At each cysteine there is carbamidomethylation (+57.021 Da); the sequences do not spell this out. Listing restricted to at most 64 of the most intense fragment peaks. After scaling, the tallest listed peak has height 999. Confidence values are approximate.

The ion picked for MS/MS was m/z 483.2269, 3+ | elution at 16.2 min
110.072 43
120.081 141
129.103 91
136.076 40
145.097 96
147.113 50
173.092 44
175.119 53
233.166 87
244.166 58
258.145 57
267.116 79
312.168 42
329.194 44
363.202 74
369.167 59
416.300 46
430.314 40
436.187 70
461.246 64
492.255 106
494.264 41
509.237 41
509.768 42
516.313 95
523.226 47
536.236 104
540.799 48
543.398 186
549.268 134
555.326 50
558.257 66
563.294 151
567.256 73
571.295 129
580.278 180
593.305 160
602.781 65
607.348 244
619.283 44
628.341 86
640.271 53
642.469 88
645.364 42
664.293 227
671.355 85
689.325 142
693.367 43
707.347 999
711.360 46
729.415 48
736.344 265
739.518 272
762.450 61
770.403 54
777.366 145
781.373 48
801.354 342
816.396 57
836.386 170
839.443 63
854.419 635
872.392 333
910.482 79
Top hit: TAAANFAHDLCEK
ID confidence: 0.99
Modified residues: only the fixed ones; Formula: C61H94N18O21S; Precursor error: +1.9 ppm; Backbone bonds with an ion: 9 of 12; Neutral mass: 1446.659 Da; Residues whose order the peaks leave open: T1-A2, N5-F6, C11-E12
Fragment assignments: 147.113 = y1, 436.187 = y3, 549.268 = y4, 664.293 = y5, 801.354 = y6, 872.392 = y7, 567.256 = y9++, 602.781 = y10++, 173.092 = b2, 129.103 = y1-H2O, 258.145 = y2-H2O, 145.097 = a2, 110.072 = H immonium, 120.081 = F immonium

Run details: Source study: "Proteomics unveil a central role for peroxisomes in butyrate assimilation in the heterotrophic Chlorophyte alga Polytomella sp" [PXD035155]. Origin (species): Polytomella sp. SAG 198.80. Proteolysis: trypsin. Recorded on Q Exactive HF.